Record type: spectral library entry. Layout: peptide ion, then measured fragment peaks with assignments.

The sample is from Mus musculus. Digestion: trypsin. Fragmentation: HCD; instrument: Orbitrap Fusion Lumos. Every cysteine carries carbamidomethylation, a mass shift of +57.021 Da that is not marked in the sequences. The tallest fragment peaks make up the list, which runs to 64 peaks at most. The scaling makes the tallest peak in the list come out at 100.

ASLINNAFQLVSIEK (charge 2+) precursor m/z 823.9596
[1376.78,8],[1375.76,16] = y12,[1319.63,9],[1318.60,8],[1262.67,69] = y11
[1245.65,10] = y11-NH3,[1151.59,8],[1148.63,38] = y10,[1110.56,8],[1038.51,46]
[1034.59,28] = y9,[963.55,65] = y8,[962.41,12],[925.42,64],[922.41,8]
[891.38,8],[816.48,24] = y7,[799.46,12] = y7-NH3,[778.35,56],[770.42,10]
[762.34,10],[717.38,10],[688.42,27] = y6,[684.37,10] = b7,[677.30,34]
[671.33,9],[667.34,15] = b7-NH3,[660.31,11],[624.30,11],[606.27,17]
[596.31,10] = b6-NH3,[575.34,24] = y5,[554.26,7],[478.21,14],[476.27,80] = y4
[431.28,75],[415.28,39],[413.26,13],[413.08,11],[389.23,8]
[385.25,10] = b4,[357.25,11],[357.21,16],[306.16,35],[300.13,15] = internal NNA
[276.16,18] = y2,[272.16,53] = b3,[258.14,17] = y2-H2O,[254.15,100] = b3-H2O,[240.13,12]
[210.02,10],[203.10,8],[201.12,9] = internal SL,[199.18,19],[173.51,8]
[173.49,62],[173.13,10] = internal SL-CO,[159.08,8] = b2,[155.07,7],[147.11,11] = y1
[136.07,11],[130.09,10] = y1-NH3,[129.10,16] = y1-H2O,[120.08,14] = imm F
Probability: 99%

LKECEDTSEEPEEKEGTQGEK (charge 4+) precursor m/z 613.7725
[1232.57,6],[1231.59,7] = y11,[1213.58,5] = y11-H2O,[1134.54,4] = y10,[1005.49,11] = y9
[987.46,4] = y9-H2O,[982.46,4],[876.43,8] = y8,[858.37,5] = b7-H2O,[839.38,9] = y15^2
[830.36,5] = y15-H2O^2,[790.35,5],[788.85,19] = y14^2,[781.35,4],[780.67,6]
[775.33,11] = b6,[748.35,12] = y7,[745.33,11] = y13^2,[736.33,12] = y13-H2O^2,[730.33,4] = y7-H2O
[696.29,5],[680.82,8] = y12^2,[671.81,25] = y12-H2O^2,[662.24,8],[619.30,14] = y6
[617.19,5],[616.29,100] = y11^2,[607.79,7] = y11-NH3^2,[607.28,6] = y11-H2O^2,[605.27,6]
[597.29,23],[596.31,8],[586.34,13],[569.30,5],[567.77,5] = y10^2
[558.76,5] = y10-H2O^2,[557.25,6],[503.25,6] = y9^2,[494.24,5] = y9-H2O^2,[491.73,6]
[411.20,19] = y11^3,[388.16,5] = b6^2,[387.19,6] = internal EEK,[373.13,6],[356.14,8] = internal EEP
[346.13,4] = internal EDT,[333.18,7] = y3,[272.07,6],[259.09,5] = internal EE,[242.19,4] = b2
[240.13,6],[227.10,10] = internal EP,[217.08,9] = internal DT,[210.02,9],[199.11,6] = internal EP-CO
[189.09,7] = internal TS,[186.12,7],[178.05,4],[173.49,17],[171.08,4] = internal TS-H2O
[149.47,5],[149.46,9],[147.11,6] = y1,[129.10,29] = y1-H2O
Probability: 99%

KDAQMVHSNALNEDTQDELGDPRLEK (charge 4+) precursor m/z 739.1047
[1245.58,8],[1218.54,9],[1144.53,6],[1104.50,11],[1029.50,7]
[991.96,21],[991.46,14],[989.47,11],[960.49,9],[949.44,5] = b17^2
[927.54,7] = y8,[925.46,5],[918.43,30],[880.43,5] = y23^3,[876.41,5]
[866.43,5],[864.50,5],[863.45,15],[860.56,6],[859.57,11]
[858.56,7],[854.43,10],[847.39,25],[819.38,5] = b15-NH3^2,[814.45,10] = y7
[811.90,7],[801.40,32],[783.39,9],[777.36,12] = b14^2,[747.88,8]
[747.38,8],[735.61,8],[735.37,13],[720.35,6] = b13^2 isotope,[719.85,5] = b13^2
[700.35,22],[673.34,5] = b6,[669.40,19],[655.33,8] = b12^2,[642.40,57] = y5
[636.32,6],[617.39,9],[614.23,7],[609.78,5],[598.31,6] = b11^2
[553.28,16],[543.19,8],[541.76,11] = b10^2,[506.24,5] = b9^2,[472.15,14]
[430.29,11],[404.04,15],[390.21,15],[357.12,7],[321.70,25] = y5^2
[233.10,9],[212.02,7],[211.01,12],[210.03,100],[207.11,17]
[178.05,8],[173.49,25],[147.11,6] = y1,[129.10,26]
Probability: 99%